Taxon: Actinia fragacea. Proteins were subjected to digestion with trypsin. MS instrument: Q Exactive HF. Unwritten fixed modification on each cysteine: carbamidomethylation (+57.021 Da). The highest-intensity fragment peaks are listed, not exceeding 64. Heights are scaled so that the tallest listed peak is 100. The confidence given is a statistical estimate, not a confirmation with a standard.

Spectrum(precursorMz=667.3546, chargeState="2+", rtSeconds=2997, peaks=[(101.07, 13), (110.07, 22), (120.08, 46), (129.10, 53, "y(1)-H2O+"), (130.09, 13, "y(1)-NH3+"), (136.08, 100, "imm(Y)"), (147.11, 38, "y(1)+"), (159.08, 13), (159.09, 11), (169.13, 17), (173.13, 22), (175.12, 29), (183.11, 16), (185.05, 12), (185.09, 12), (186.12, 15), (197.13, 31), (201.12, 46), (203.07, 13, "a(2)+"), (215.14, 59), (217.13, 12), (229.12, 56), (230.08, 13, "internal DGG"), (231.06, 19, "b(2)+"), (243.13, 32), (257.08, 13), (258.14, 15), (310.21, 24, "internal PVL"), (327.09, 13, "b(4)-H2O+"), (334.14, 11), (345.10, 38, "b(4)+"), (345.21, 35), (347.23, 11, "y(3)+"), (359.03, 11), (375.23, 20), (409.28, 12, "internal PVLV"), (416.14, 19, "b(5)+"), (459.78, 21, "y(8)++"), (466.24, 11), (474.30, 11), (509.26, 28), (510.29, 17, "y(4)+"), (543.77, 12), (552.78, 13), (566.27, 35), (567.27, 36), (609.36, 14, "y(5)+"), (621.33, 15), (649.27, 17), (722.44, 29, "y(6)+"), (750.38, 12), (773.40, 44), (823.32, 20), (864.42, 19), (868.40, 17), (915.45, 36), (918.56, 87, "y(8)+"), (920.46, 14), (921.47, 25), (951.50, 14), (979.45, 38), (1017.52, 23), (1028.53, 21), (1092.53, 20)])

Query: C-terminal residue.
Lysine (K).

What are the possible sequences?
DDGGAPVLVYTVK - 0.99
Apparently also in the isolation window: ELLDNEM(+15.99)VSLR (2+), giving y(1)+ 175.12, b(2)+ 243.13, y(3)+ 375.23, y(4)+ 474.30, y(5)+ 621.33, y(6)+ 750.38, y(7)+ 864.42, y(8)+ 979.45, y(9)+ 1092.53